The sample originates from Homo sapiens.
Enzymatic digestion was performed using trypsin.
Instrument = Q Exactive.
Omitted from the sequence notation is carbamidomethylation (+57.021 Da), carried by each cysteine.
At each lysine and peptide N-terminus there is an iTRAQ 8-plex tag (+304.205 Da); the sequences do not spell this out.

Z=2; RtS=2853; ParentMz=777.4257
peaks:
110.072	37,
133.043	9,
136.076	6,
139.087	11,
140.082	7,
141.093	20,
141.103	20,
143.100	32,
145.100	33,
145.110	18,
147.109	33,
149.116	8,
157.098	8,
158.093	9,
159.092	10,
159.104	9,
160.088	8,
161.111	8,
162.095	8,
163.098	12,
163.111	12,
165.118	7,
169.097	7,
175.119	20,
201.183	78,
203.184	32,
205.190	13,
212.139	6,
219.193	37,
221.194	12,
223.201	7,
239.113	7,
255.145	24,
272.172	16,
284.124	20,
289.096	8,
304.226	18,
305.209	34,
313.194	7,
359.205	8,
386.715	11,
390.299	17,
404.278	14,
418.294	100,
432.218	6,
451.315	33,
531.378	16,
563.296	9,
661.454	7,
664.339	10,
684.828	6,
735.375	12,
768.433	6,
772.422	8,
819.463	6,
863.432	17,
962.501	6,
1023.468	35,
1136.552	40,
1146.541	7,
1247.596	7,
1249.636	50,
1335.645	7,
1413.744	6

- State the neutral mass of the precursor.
  Neutral mass: 1552.837 Da; formula: (m/z − 1.00728) × 2.

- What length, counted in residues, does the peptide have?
  The peptide is 11 residues long.

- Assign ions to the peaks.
    133.043 imm C(cam)
  158.093 y1-NH3
  175.119 y1
  255.145 y2-NH3
  272.172 y2
  305.209 cleaved tag
  359.205 y3
  390.299 a1
  418.294 b1
  432.218 y8++
  531.378 b2
  563.296 y5
  664.339 y6
  735.375 y7
  819.463 b4
  863.432 y8
  1023.468 y9
  1136.552 y10

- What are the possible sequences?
  LICQATGFSPR
Estimated confidence: 99%
Alternative assignments: none in contention

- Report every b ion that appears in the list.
  b1, b2 and b4.